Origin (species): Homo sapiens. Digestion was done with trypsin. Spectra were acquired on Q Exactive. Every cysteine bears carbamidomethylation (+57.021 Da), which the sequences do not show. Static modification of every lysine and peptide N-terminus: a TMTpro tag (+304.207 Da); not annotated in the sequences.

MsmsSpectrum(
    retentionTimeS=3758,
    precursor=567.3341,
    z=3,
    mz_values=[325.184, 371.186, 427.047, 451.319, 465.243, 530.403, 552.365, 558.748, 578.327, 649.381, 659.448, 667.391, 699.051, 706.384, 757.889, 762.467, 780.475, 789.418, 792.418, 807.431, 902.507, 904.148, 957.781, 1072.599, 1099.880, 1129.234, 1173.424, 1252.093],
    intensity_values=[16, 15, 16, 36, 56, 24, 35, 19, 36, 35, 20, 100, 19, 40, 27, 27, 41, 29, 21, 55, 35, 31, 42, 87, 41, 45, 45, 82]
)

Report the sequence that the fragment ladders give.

Precursor neutral mass is 1698.980 Da (m/z 567.3341, charge state 3+).

y ions, from the C-terminus, starting at water plus a proton (19.018):
y1 451.319: +432.301 = K(+304.21)
y2 552.365: +101.046 = T
y3 667.391: +115.026 = D
y4 780.475: +113.084 = L/I
Interval from the last y ion to the full peptide (MH+): 919.51 = an open gap

b ions: N-terminus first, starting mass one proton (1.007):
b1 465.243: +464.236 = C(+57.02) with the terminal +304.21
b2 578.327: +113.084 = L/I
b3 706.384: +128.057 = Q
b4 807.431: +101.047 = T

The complement of y 780.475 lies 113.09 from b 807.431: L/I

The spectrum is assigned to CLQTLLDTK, calculated mass 1698.984 Da. The masses do not tell L from I, so that choice is not read from the ladders.

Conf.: firm, 99%
Ions assigned:
451.319: y1
552.365: y2
667.391: y3
780.475: y4
465.243: b1
578.327: b2
706.384: b3
807.431: b4
649.381: y3-H2O
762.467: y4-H2O
789.418: b4-H2O
902.507: b5-H2O